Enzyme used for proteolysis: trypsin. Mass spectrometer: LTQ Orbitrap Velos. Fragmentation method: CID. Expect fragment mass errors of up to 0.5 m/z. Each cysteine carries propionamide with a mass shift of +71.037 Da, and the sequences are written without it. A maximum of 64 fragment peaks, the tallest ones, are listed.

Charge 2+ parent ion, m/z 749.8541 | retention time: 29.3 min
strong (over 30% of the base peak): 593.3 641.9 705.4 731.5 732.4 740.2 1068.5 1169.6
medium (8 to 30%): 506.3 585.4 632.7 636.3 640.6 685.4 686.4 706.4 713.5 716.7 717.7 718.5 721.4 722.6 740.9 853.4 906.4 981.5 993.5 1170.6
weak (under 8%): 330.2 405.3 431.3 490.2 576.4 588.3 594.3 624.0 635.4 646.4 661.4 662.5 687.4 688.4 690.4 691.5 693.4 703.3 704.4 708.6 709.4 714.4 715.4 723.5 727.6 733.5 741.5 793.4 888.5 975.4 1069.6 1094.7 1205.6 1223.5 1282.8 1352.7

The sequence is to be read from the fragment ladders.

The precursor ion (m/z 749.8541, charge 2+) has a neutral mass of 1497.694 Da.

y ladder from the C-terminus, baseline water + proton = 19.018:
y(n) 405.3: +386.3 = residues not identified by this step
y(n) 506.3: +101.0 = T
y(n) 593.3: +87.0 = S
y(n) 706.4: +113.1 = L/I
y(n) 853.4: +147.0 = tentatively F, or M(+15.99)
y(n) 981.5: +128.1 = K/Q
y(n) 1068.5: +87.0 = S
y(n) 1169.6: +101.1 = T
y(n) 1282.8: +113.2 = L/I
Between the last y ion and the whole peptide (MH+): 215.9 = a gap, perhaps D + T, or E + S

Series: b; read from: N-terminus; start: a proton (1.007):
b(n) 330.2: +329.2 = residues not identified by this step
b(n) 431.3: +101.1 = T
b(n) 646.4: +215.1 = a gap, perhaps K/Q + S, or N + T
b(n) 793.4: +147.0 = tentatively F, or M(+15.99)
b(n) 906.4: +113.0 = L/I
b(n) 993.5: +87.1 = S
b(n) 1094.7: +101.2 = T
b(n) 1223.5: +128.8 = E
b(n) 1352.7: +129.2 = E
Final b -> MH+ less water: 128.0 = K/Q

Result: <gap 215.9>LTS(K/Q)<gap 147.0>LSTEE(K/Q), incomplete where a mass is shown. Read L as L or I.

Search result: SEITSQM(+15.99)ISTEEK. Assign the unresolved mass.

215.9: SE, 216.075 by calculation
147.0: M(+15.99), 147.035 by calculation
The peptide's calculated mass is 1497.687 Da.

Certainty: secure, 99%
Ions assigned: 330.2 -> b(3); 405.3 -> y(3); 431.3 -> b(4); 490.2 -> a(5); 506.3 -> y(4); 585.4 -> y(10)²⁺; 593.3 -> y(5); 594.3 -> y(5) M+1; 641.9 -> y(11)²⁺; 646.4 -> b(6); 706.4 -> y(6); 740.9 -> precursor-H2O²⁺; 793.4 -> b(7); 853.4 -> y(7); 888.5 -> b(8)-H2O; 906.4 -> b(8); 981.5 -> y(8); 993.5 -> b(9); 1068.5 -> y(9); 1069.6 -> y(9) M+1; 1094.7 -> b(10); 1169.6 -> y(10); 1170.6 -> y(10) M+1; 1205.6 -> b(11)-H2O; 1223.5 -> b(11); 1282.8 -> y(11); 1352.7 -> b(12)